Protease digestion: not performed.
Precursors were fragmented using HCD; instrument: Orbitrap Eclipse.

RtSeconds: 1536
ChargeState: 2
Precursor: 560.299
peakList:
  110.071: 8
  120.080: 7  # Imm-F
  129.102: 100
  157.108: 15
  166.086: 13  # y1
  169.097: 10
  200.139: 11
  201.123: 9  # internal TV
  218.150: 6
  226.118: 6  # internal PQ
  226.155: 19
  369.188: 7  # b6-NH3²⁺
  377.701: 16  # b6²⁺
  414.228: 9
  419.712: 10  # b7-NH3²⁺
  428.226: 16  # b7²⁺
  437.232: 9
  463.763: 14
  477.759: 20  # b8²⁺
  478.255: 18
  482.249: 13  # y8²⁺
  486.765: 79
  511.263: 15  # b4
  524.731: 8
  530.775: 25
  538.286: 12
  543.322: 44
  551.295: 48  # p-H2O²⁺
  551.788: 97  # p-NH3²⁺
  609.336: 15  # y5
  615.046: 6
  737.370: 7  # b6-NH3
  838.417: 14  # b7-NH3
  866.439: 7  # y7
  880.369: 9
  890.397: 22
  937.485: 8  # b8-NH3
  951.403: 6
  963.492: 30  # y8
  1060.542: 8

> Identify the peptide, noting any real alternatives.
1) RPQESRTVF, 99%

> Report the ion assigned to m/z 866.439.
m/z 866.439, ion y7, the last 7 residues (QESRTVF), charge 1+.

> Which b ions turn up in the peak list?
b4, b6, b7 and b8.

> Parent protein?
Serine/threonine-protein kinase MRCK alpha (CDC42BPA, Q5VT25), residues 1600 to 1608.